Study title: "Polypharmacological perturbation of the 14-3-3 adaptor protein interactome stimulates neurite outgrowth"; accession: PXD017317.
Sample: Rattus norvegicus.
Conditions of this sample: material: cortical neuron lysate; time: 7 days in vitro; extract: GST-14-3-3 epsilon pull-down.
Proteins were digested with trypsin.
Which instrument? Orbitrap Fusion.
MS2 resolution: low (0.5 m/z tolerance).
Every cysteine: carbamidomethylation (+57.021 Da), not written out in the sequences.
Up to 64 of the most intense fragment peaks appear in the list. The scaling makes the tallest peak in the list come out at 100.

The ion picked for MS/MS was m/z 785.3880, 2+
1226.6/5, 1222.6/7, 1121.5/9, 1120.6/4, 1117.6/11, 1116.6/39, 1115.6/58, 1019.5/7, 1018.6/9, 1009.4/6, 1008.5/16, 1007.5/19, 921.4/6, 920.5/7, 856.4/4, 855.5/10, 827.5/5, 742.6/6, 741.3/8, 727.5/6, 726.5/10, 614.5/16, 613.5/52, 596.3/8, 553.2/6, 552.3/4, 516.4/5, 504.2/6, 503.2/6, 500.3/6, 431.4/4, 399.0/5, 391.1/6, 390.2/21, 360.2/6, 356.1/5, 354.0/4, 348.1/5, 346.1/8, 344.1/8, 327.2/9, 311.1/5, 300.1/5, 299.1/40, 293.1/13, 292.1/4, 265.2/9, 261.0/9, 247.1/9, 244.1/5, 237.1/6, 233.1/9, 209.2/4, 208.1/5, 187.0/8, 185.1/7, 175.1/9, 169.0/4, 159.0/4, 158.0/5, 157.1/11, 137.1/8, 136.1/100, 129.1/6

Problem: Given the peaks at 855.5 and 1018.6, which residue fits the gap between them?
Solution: The peaks are 163.1 apart, matching tyrosine (Y) with residue mass 163.1.

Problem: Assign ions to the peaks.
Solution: y1-H2O 157.1 | y1 175.1 | a2 299.1 | b2 327.2 | y3 346.1 | y5 516.4 | b4 552.3 | y6-NH3 596.3 | y6 613.5 | y6 M+1 614.5 | y7 726.5 | y8 855.5 | y8 M+1 856.4 | y9 1018.6 | y9 M+1 1019.5 | y10 1115.6 | y10 M+1 1116.6 | y11-NH3 1226.6

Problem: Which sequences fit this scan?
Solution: YYQPYEIPAVNGR 99%

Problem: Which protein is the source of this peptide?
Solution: Macrophage immunometabolism regulator (Macir, A6JR86), residues 113 to 125.

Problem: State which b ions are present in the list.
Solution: b2 and b4.